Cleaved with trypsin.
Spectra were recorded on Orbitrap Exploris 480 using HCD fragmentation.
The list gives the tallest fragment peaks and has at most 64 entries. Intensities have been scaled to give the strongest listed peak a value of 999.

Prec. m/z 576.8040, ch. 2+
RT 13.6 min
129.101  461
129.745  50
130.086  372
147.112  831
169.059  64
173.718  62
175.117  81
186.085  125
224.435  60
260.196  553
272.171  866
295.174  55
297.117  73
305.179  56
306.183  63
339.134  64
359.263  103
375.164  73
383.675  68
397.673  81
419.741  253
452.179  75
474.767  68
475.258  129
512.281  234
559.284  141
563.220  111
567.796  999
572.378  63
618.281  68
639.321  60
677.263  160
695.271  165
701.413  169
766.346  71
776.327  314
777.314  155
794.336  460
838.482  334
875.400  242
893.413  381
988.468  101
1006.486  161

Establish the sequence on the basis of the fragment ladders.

Precursor m/z = 576.8040, charge = 2+, neutral mass = 1151.593 Da.

We read the y series from the C-terminus, starting from water plus a proton (19.018):
y1 147.112: +128.094 = K
y2 260.196: +113.084 = L/I
y3 359.263: +99.067 = V
y5 572.378: +213.115 = a gap (could be G + R, or N + V, in either order)
y6 701.413: +129.035 = E
y7 838.482: +137.069 = H
Taking the last y ion from MH+ leaves 314.12 = a gap (could be Q + W, in either order)

b-ion series, N-terminus onward, starting at 1.007 (a proton):
b? 695.271: +694.264 = residues not identified by this step
b? 794.336: +99.065 = V
b? 893.413: +99.077 = V
b? 1006.486: +113.073 = L/I
From the final b ion to the whole peptide (MH+ minus water): 128.10 = K

b 695.271 plus y 572.378 differs from the neutral mass plus two protons by 114.04 = N

Together the steps give <314.12>HENVVLK, with each open stretch written as its mass. I and L are not distinguished.

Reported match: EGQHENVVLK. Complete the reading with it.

Gap 314.12 -> EGQ (314.123)
Its calculated mass is 1151.593 Da, and the precursor gives 1151.593.

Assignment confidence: confident, 99%
Ion assignments: {"567.80": "precursor-H2O++", "147.11": "y1", "260.20": "y2", "129.10": "y1-H2O", "794.34": "b7", "893.41": "b8", "130.09": "y1-NH3", "838.48": "y7", "776.33": "b7-H2O", "419.74": "y7++", "875.40": "b8-H2O", "512.28": "y9++", "701.41": "y6", "695.27": "b6", "1006.49": "b9", "677.26": "b6-H2O", "777.31": "b7-NH3", "475.26": "y8-NH3++", "186.09": "int GQ", "563.22": "b5-H2O", "359.26": "y3", "988.47": "b9-H2O", "397.67": "b7++", "297.12": "b3-H2O", "766.35": "a7", "474.77": "y8-H2O++", "169.06": "b2-H2O", "339.13": "b6-H2O++", "572.38": "y5"}